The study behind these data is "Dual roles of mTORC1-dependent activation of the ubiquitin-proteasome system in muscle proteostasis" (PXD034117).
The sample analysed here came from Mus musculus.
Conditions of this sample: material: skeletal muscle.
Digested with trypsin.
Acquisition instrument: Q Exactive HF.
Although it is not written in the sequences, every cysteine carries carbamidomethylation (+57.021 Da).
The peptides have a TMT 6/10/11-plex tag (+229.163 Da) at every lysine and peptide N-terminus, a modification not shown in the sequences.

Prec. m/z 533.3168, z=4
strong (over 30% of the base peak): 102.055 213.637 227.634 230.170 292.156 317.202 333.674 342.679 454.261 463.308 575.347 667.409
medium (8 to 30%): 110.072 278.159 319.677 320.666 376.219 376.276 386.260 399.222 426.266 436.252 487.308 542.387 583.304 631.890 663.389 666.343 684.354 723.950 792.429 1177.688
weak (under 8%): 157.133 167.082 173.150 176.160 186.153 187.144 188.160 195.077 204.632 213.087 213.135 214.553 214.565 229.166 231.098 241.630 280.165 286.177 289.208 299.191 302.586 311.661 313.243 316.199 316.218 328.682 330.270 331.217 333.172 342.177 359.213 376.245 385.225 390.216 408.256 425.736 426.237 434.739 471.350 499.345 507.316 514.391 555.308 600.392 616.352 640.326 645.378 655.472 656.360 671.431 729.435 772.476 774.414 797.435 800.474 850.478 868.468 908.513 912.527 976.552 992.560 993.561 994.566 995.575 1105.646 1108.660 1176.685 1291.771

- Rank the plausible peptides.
  SHETLAIKEEASK
ID confidence: confident

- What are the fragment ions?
  376.276 -> y1, 463.308 -> y2, 663.389 -> y4, 792.429 -> y5, 575.347 -> y6²⁺, 631.890 -> y7²⁺, 667.409 -> y8²⁺, 723.950 -> y9²⁺, 317.202 -> b1, 454.261 -> b2, 227.634 -> b2²⁺, 583.304 -> b3, 292.156 -> b3²⁺, 684.354 -> b4, 342.679 -> b4²⁺, 797.435 -> b5, 399.222 -> b5²⁺, 868.468 -> b6, 434.739 -> b6²⁺, 645.378 -> y4-H2O, 774.414 -> y5-H2O, 436.252 -> b2-H2O, 666.343 -> b4-H2O, 333.674 -> b4-H2O²⁺, 390.216 -> b5-H2O²⁺, 425.736 -> b6-H2O²⁺, 289.208 -> a1, 426.266 -> a2, 555.308 -> a3, 656.360 -> a4, 213.087 -> int ET-H2O, 231.098 -> int ET, 286.177 -> int TLA, 471.350 -> int IK, 487.308 -> int KE, 542.387 -> int AIK, 600.392 -> int IKE, 616.352 -> int KEE, 655.472 -> int LAIK, 671.431 -> int AIKE, 729.435 -> int IKEE, 102.055 -> immonium E, 110.072 -> immonium H, 230.170 -> cleaved tag

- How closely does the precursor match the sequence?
  Calculated m/z: 533.3148; error: +3.8 ppm.

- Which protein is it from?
  Titin (Ttn, A2ASS6), residues 34778 to 34790.